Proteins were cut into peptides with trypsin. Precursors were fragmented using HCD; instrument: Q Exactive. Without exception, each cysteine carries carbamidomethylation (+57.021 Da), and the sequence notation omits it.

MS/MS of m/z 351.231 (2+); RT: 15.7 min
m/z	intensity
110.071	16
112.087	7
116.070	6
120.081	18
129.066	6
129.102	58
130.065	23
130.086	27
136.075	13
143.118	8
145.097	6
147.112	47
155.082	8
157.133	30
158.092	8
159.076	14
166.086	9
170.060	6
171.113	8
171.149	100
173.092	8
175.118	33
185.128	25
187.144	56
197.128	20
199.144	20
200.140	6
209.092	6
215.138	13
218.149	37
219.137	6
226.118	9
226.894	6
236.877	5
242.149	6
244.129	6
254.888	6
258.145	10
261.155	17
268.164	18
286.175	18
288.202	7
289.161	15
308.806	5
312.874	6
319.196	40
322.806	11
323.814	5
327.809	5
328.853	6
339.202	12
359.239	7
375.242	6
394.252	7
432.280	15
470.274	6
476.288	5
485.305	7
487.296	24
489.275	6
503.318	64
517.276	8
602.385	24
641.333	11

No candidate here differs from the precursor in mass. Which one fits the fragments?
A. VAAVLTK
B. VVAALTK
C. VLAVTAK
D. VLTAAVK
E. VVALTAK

Answer: E

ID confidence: firm
Annotation:
y1 +K	147.112
y2 +A	218.149
y3 +T	319.196
y4 +L	432.280
y5 +A	503.318
y6 +V	602.385
b2 +VV	199.144
y1-H2O	129.102
y1-NH3	130.086
y2-H2O	200.140
y5-H2O	485.305
a2	171.149
ALT-H2O internal	268.164
ALT internal	286.175